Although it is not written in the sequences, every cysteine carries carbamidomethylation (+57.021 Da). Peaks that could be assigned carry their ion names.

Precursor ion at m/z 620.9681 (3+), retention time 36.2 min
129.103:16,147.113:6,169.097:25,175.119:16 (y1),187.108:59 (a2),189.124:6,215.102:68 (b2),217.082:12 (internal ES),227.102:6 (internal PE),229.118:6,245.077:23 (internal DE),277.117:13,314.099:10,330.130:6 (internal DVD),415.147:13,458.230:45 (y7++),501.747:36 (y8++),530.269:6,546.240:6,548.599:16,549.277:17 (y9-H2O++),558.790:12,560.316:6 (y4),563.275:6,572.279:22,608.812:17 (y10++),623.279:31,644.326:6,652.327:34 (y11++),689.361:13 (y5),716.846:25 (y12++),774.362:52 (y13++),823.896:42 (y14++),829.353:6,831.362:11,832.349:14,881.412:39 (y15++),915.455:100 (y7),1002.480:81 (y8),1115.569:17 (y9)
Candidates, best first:
1. VDVDESTLSPEEQKER (99%)
Modifications: none; Monoisotopic mass: 1859.8749 Da; Error: +4.1 ppm; Order taken from the database: P10-E11, Q13-E15

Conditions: The sample was taken from Homo sapiens. The sample: material: peripheral blood mononuclear cell nuclear extract; treatment: none (nuclear proteome); extract: nuclear extract, FASP digest; method: label-free, SAX fractionation; fraction: SAX pH 4. Fragmentation = HCD.